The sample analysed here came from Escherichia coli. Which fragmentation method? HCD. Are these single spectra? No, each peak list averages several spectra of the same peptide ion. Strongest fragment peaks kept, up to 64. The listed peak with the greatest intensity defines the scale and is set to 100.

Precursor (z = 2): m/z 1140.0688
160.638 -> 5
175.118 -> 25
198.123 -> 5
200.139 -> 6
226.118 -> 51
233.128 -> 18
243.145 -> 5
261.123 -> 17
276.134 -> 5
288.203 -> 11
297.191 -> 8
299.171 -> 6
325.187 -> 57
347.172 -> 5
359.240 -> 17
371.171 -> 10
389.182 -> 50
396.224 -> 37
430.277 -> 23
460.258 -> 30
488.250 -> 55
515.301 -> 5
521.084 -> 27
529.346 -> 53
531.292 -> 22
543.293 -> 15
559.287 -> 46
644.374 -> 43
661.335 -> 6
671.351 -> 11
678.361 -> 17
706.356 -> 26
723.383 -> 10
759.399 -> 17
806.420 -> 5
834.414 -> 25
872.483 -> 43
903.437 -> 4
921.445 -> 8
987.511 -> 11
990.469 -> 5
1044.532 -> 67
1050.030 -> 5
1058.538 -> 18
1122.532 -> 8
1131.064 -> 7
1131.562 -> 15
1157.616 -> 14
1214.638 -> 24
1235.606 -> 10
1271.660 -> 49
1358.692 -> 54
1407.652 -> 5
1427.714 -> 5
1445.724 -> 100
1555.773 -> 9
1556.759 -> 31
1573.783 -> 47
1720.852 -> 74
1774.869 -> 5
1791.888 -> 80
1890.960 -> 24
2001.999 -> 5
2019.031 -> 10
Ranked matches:
#1 YPQVAFQSSGGIGDIDDVAALR, probability 99%
PTMs: none; Formula: C100H155N27O34; Calculated mass: 2278.1230 Da; Residues whose order the peaks leave open: none
Fragment annotation: 175.118 [y_1], 198.123 [internal-PQ-CO], 226.118 [internal-PQ], 233.128 [a_2], 261.123 [b_2], 276.134 [internal-FQ], 288.203 [y_2], 299.171 [internal-QVA], 325.187 [internal-PQV], 347.172 [internal-AFQ], 359.240 [y_3], 371.171 [b_3-H2O], 389.182 [b_3], 396.224 [internal-PQVA], 430.277 [y_4], 460.258 [a_4], 488.250 [b_4], 529.346 [y_5], 531.292 [a_5], 543.293 [internal-PQVAF], 559.287 [b_5], 644.374 [y_6], 671.351 [internal-PQVAFQ], 678.361 [a_6], 706.356 [b_6], 759.399 [y_7], 806.420 [a_7], 834.414 [b_7], 872.483 [y_8], 903.437 [b_8-H2O], 921.445 [b_8], 987.511 [y_9], 990.469 [b_9-H2O], 1044.532 [y_10], 1050.030 [y_21-NH3++], 1058.538 [y_21++], 1122.532 [b_11], 1131.064 [precursor-H2O++], 1131.562 [precursor-NH3++], 1157.616 [y_11], 1214.638 [y_12], 1235.606 [b_12], 1271.660 [y_13], 1358.692 [y_14], 1407.652 [b_14], 1427.714 [y_15-H2O], 1445.724 [y_15], 1555.773 [y_16-H2O], 1556.759 [y_16-NH3], 1573.783 [y_16], 1720.852 [y_17], 1774.869 [y_18-NH3], 1791.888 [y_18], 1890.960 [y_19], 2001.999 [y_20-NH3], 2019.031 [y_20]